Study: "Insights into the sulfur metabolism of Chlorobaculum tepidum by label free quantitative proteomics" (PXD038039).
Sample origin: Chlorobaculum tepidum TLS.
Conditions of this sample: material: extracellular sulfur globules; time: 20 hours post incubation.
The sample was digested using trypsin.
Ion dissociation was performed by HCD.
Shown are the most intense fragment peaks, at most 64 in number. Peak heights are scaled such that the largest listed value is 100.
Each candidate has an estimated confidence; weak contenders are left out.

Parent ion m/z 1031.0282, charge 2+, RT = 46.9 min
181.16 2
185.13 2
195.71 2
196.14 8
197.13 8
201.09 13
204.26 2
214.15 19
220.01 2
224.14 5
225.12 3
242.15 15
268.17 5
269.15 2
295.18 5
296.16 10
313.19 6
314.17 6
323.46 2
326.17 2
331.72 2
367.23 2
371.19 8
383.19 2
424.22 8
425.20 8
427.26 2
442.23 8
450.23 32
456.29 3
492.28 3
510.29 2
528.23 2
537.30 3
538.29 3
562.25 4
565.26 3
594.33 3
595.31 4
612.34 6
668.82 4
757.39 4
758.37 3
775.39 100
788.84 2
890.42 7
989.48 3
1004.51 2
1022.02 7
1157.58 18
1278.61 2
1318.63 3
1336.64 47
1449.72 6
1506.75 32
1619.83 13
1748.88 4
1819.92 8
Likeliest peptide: no confident match